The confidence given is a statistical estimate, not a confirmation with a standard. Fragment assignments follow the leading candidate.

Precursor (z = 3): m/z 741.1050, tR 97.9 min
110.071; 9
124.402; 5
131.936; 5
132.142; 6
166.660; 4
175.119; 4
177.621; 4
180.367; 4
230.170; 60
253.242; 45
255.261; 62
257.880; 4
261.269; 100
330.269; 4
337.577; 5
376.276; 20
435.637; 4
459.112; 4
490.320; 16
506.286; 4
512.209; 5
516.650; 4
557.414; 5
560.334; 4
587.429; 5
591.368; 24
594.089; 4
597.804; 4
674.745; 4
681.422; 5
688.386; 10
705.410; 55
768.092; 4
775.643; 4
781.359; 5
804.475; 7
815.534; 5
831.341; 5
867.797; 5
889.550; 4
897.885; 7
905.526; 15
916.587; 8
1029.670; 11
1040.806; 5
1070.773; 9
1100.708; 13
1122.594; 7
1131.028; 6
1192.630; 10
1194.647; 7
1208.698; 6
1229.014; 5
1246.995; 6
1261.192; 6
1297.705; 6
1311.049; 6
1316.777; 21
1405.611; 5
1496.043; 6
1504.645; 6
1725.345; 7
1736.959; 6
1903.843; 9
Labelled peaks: y1 +K(tmt) at 376.276 | y2 +N at 490.320 | y3 +T at 591.368 | y4 +N at 705.410 | y5 +V at 804.475 | y6 +T at 905.526 | y9 +ATD at 1192.630 | b1 +(tmt)-K(tmt) at 587.429 | b3 +VE at 815.534 | b4 +T at 916.587 | b5 +L at 1029.670 | b6 +A at 1100.708 | b8 +TD at 1316.777 | y4-NH3 at 688.386 | intact tag at 230.170
Putative peptide: (tmt)-K(tmt)VETLATDTVNTNK(tmt) (prob. 0.99)
Calculated monoisotopic mass: 2220.2934 Da
Error: -0.1 ppm
Explained intensity: 38%
Cleavages seen: 11 of 13
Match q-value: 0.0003
Protein: Laminin, alpha 3/5 (MGAL_10B077704, A0A8B6G9Q8)
Organism: Mytilus galloprovincialis
Observed mass: 2220.293 Da
Order taken from the database: V2-E3, T7-D8

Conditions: Source organism: Mytilus galloprovincialis. Recorded for this sample: run type: fraction series; material: gills; mixed conditions: control, solvent control (acetone) and TDCPP 10 µg/L at 7 and 28 days; extract: high pH reversed-phase peptide fraction; fraction: fraction 5. The proteins were cleaved with trypsin. Run on LTQ Orbitrap Elite.